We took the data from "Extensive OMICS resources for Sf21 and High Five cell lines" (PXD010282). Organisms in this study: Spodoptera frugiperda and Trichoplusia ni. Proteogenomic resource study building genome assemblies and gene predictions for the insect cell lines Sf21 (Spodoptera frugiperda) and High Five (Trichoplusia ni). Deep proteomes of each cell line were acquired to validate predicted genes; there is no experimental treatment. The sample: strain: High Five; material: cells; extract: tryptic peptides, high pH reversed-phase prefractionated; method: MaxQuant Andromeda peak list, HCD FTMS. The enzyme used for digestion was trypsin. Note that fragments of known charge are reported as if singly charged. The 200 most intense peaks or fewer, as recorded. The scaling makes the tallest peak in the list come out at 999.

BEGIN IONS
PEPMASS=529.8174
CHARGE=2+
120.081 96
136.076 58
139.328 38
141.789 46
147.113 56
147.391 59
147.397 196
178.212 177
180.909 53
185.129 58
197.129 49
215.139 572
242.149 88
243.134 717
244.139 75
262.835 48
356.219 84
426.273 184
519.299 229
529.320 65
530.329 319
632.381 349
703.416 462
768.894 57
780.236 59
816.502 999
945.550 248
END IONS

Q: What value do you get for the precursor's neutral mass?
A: Taking the proton mass 1.00728 off the m/z and then multiplying by 2 gives 1057.620 Da.

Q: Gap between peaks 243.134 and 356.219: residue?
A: Observed 113.085, residue mass 113.084, matched to leucine or isoleucine (L/I).

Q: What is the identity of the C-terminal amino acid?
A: Lysine (K)

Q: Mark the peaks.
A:
147.113: y1
185.129: int(LA)
215.139: a2
242.149: int(ALG)
243.134: b2
244.139: b2 isotope
356.219: b3
519.299: y5
632.381: y6
703.416: y7
816.502: y8
945.550: y9

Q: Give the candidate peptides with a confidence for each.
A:
1. LELALGAIMK [near certain, 99%]

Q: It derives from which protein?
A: Uncharacterized protein LOC118276713 (LOC118276713, A0A9R0EQH3, Spodoptera frugiperda), residues 236 to 245 (shared; other genes: 2).

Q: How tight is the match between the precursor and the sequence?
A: Error -0.3 ppm vs. calculated m/z 529.8176.